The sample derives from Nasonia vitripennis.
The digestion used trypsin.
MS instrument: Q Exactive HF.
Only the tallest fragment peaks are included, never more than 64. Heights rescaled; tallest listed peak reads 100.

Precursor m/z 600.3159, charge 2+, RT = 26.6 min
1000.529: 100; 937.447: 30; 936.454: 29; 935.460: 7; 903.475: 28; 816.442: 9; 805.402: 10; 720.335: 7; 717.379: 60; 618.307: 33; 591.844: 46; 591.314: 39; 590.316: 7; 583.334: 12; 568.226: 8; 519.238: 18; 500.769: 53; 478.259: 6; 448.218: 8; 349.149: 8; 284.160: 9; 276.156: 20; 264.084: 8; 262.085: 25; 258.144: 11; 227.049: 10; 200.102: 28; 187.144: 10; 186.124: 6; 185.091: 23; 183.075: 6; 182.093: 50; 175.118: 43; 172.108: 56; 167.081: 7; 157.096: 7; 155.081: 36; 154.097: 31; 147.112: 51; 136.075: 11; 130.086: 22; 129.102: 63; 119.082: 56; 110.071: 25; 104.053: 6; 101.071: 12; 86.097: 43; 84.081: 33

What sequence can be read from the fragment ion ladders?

Converting the precursor at m/z 600.3159 (2+) to neutral mass gives 1198.617 Da.

y ladder (C-terminus first), start = water + proton (19.018):
y1 147.112: +128.094 = K
y2 276.156: +129.044 = E
y4 519.238: +243.082 = a gap that may be D + Q, or E + N, or G + W (this step gives no order)
y5 618.307: +99.069 = V
y6 717.379: +99.072 = V
y7 816.442: +99.063 = V
y8 903.475: +87.033 = S
y9 1000.529: +97.054 = P
What is left from the last y ion to MH+: 199.10 = a gap that may be A + Q (this step gives no order)

Result: {199.10}PSVVV{243.082}EK, incomplete where a mass is shown.

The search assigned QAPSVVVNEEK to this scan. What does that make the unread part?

The gap of 199.10 is QA, calculated 199.096.
The gap of 243.082 is NE, calculated 243.086.
Peptide mass: 1198.619 Da (calculated).

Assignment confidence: high
Interpreted peaks:
84.08  Imm-K-NH3
101.07  a1
129.10  y1-H2O
130.09  y1-NH3
147.11  y1
157.10  internal PS-CO
167.08  internal PS-H2O
172.11  a2
182.09  b2-H2O
183.08  b2-NH3
185.09  internal PS
200.10  b2
258.14  y2-H2O
276.16  y2
284.16  internal PSV
500.77  y9++
519.24  y4
591.31  parent-H2O++
618.31  y5
717.38  y6
816.44  y7
903.48  y8
1000.53  y9